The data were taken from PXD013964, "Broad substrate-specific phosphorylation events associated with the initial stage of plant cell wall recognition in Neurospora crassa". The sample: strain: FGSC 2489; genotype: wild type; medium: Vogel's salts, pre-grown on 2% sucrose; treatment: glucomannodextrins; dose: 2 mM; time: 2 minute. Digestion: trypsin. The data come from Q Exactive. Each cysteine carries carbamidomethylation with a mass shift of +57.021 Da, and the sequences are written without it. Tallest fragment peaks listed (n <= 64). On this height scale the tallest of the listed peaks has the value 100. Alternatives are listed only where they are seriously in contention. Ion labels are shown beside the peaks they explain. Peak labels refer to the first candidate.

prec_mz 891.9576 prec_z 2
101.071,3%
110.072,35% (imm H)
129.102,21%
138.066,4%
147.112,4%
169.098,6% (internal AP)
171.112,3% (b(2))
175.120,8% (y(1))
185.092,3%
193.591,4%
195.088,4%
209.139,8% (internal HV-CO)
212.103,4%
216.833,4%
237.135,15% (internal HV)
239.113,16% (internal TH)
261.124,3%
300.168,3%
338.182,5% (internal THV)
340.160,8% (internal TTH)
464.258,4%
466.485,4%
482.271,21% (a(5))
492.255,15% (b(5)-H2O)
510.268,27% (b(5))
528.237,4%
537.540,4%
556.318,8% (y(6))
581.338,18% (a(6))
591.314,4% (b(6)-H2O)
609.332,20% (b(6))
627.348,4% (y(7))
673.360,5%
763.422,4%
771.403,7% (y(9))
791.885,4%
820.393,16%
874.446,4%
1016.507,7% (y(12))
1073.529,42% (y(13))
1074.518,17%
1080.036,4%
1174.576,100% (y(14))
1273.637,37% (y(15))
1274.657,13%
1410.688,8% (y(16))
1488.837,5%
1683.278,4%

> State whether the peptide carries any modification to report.
No modifications to list.

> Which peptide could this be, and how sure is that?
GLTTHVTGGSTGSAPAGGVR [secure]

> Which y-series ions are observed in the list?
y1, y6, y7, y9, y12, y13, y14, y15 and y16.

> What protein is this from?
EF hand domain-containing protein (NCU09469, Q7SC12), residues 490 to 509.